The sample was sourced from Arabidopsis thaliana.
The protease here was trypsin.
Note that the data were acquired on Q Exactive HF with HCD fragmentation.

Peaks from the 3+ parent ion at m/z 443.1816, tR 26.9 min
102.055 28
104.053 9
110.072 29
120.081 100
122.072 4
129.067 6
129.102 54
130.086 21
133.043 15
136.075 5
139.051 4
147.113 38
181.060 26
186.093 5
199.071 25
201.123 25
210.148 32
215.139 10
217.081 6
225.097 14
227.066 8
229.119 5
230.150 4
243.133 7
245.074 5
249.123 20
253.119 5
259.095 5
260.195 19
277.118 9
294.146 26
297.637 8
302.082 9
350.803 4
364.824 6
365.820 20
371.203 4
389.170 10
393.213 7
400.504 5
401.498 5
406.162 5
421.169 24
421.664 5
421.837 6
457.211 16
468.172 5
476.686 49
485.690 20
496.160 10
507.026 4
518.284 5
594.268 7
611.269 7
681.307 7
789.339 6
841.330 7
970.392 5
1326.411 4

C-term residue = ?
K = lysine.

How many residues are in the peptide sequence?
Residue count: 10.

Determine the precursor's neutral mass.
Mass (neutral) 1326.523 Da, computed as (m/z − 1.00728) × 3.

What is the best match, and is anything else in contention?
1) EDLEC(+57.02)SHYM(+15.99)K (0.99)

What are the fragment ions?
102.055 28 a1
104.053 9 imm. M
110.072 29 imm. H
120.081 100 n/a
122.072 4 n/a
129.067 6 n/a
129.102 54 y1-H2O
130.086 21 y1-NH3
133.043 15 imm. C(cam)
136.075 5 imm. Y
139.051 4 n/a
147.113 38 y1
181.060 26 n/a
186.093 5 n/a
199.071 25 n/a
201.123 25 n/a
210.148 32 n/a
215.139 10 n/a
217.081 6 a2
225.097 14 n/a
227.066 8 b2-H2O
229.119 5 n/a
230.150 4 y2-CH4SO
243.133 7 n/a
245.074 5 b2
249.123 20 n/a
253.119 5 n/a
259.095 5 n/a
260.195 19 n/a
277.118 9 y2-NH3
294.146 26 y2
297.637 8 y4++
302.082 9 n/a
350.803 4 n/a
364.824 6 n/a
365.820 20 n/a
371.203 4 n/a
389.170 10 y6-CH4SO++
393.213 7 y3-CH4SO
400.504 5 n/a
401.498 5 n/a
406.162 5 n/a
421.169 24 y6++
421.664 5 n/a
421.837 6 n/a
457.211 16 y3
468.172 5 n/a
476.686 49 y7-H2O++
485.690 20 y7++
496.160 10 n/a
507.026 4 n/a
518.284 5 n/a
594.268 7 y4
611.269 7 n/a
681.307 7 y5
789.339 6 n/a
841.330 7 y6
970.392 5 n/a
1326.411 4 n/a

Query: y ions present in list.
y1, y2, y3, y4, y5, y6 and y7.